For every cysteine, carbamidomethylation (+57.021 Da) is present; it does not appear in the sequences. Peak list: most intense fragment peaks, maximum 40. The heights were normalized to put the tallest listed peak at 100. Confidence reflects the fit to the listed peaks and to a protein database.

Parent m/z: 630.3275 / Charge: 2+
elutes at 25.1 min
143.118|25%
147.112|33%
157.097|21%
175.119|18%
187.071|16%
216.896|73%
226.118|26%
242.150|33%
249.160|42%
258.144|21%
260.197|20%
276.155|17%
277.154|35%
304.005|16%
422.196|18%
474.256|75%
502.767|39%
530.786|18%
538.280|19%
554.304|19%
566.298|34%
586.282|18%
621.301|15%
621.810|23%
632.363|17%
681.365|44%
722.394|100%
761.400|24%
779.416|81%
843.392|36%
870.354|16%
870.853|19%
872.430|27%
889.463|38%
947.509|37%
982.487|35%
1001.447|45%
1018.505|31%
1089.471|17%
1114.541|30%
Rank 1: GALEQEVKEEK (confidence 99%)
Mods: none | Chemical formula: C53H90N14O21 | Monoisotopic mass: 1258.6405 Da | Error: -0.0 ppm | Cleavages seen: 7 of 10 | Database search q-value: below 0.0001 | Measured neutral mass: 1258.640 Da | Order not shown by the fragments: G1-A2, V7-E9
Explained peaks: 147.112: y1; 242.150: b3; 258.144: y2-H2O; 276.155: y2; 566.298: y9^2; 621.810: prec-NH3^2; 632.363: y5; 761.400: y6; 872.430: y7-NH3; 889.463: y7; 1018.505: y8
Looks chimeric with: GEAGPAGPAGPAGPR [z=2] - 175.119: y1; 187.071: b2; 554.304: y6; 722.394: y8; 779.416: y9; 947.509: y11

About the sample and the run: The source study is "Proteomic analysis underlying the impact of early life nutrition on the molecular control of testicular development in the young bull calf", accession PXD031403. The sample under study is from Bos taurus. Recorded for this sample: material: testes parenchyma. Proteins were proteolysed with trypsin. Peptides were fragmented with HCD and the spectra were recorded on Q Exactive.